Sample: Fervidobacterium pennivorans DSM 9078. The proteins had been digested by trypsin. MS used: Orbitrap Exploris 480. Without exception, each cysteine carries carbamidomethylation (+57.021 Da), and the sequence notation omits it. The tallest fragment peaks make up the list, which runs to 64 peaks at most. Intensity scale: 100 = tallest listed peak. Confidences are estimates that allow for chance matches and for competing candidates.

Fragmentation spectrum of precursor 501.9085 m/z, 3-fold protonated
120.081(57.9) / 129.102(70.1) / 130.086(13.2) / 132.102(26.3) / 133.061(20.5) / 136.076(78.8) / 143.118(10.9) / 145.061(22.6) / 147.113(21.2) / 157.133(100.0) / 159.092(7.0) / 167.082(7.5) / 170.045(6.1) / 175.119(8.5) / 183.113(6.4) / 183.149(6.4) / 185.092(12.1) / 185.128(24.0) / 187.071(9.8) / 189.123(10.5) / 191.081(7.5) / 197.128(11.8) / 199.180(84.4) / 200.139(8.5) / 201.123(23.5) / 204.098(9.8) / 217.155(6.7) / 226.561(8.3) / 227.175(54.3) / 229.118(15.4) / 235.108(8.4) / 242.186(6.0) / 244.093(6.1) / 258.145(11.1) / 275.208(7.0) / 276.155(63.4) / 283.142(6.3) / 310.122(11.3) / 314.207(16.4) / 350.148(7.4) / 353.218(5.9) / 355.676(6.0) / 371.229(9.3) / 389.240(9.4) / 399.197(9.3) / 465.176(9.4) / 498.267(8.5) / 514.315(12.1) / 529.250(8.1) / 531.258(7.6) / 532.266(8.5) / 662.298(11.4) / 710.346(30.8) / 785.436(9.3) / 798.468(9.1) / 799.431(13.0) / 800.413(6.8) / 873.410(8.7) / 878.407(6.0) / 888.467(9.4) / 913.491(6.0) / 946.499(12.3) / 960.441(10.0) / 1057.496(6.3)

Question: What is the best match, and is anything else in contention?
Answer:
#1 ALFDPSYPDVHDK [99%]

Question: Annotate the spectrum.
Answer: 120.081 imm F; 129.102 y1-H2O; 130.086 y1-NH3; 136.076 imm Y; 147.113 y1; 157.133 a2; 185.128 b2; 355.676 y6++; 399.197 y3; 498.267 y4; 529.250 y9++; 710.346 y6; 873.410 y7; 960.441 y8; 1057.496 y9

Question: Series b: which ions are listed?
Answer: b2.

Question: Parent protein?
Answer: M18 family aminopeptidase (Ferpe_0782, H9UBK6), residues 326 to 338.

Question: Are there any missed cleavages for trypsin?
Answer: It has none.